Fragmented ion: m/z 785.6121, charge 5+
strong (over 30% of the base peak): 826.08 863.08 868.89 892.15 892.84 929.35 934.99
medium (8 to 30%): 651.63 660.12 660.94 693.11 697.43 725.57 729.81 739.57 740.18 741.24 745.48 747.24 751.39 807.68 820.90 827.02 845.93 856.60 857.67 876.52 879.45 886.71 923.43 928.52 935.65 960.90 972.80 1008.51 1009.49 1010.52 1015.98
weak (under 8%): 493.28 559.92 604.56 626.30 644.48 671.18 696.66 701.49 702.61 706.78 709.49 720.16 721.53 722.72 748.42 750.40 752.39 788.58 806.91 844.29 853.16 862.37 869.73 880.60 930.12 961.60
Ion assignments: y6 644.48; y8 +PD 856.60; y13++ 693.11; y22+++ 826.08; y23+++ +Q 868.89; y24+++ +A 892.15; y25+++ +Q 934.99; y26+++ +L 972.80; b6 751.39; b7 +Q 879.45; b8 +E 1008.51; b6 isotope 752.39; b7 isotope 880.60; b8 isotope 1009.49
Match: LHEEEIQELQAQIQEQHVQIDVDVSKPDLTAALR isolated at M+1 - 0.90
Modified residues: none; Elemental formula: C169H276N48O59; Source protein: Vimentin (VIM, P08670); Position in protein: 237-270; Protein's organism: Homo sapiens; Neutral mass: 3923.024 Da (M+1 peak); Residues whose order the peaks leave open: L1-I6, I13-D21, V22-K26, P27-D28, L29-R34

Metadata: The sample was prepared from Homo sapiens. The protease here was trypsin. Instrument and fragmentation method: LTQ Orbitrap Velos, CID. Fragment tolerance: 0.5 m/z.